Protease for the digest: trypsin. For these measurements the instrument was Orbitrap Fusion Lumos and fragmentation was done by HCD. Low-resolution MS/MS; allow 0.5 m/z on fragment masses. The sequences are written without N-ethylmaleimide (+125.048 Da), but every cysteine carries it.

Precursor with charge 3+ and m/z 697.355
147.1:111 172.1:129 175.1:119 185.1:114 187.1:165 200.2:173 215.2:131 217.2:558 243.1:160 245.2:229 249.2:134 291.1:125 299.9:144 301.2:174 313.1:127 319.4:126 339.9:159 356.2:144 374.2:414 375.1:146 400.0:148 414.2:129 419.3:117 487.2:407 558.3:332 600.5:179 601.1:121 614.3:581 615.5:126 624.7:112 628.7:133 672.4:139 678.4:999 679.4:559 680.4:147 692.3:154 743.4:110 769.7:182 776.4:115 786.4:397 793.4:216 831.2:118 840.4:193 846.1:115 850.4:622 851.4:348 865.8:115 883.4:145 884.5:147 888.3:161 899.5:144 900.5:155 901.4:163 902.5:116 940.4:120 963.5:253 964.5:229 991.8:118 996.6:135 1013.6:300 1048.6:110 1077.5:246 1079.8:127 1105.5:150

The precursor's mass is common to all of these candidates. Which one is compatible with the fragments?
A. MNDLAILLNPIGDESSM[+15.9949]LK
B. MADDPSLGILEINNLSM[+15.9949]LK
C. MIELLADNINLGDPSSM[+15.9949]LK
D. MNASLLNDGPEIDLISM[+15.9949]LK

C
Ion types: b and y; matched: 5 for A, 4 for B, 15 for C and 3 for D.

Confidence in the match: secure
Assignments:
m/z 147.1: y1
m/z 291.1: y5++
m/z 678.4: y6
m/z 339.9: y6++
m/z 793.4: y7
m/z 850.4: y8
m/z 963.5: y9
m/z 1077.5: y10
m/z 245.2: b2
m/z 374.2: b3
m/z 487.2: b4
m/z 600.5: b5
m/z 786.4: b7
m/z 900.5: b8
m/z 1013.6: b9
m/z 776.4: y7-NH3
m/z 356.2: b3-H2O
m/z 217.2: a2
m/z 375.1: b3 M+1
m/z 679.4: y6 M+1
m/z 851.4: y8 M+1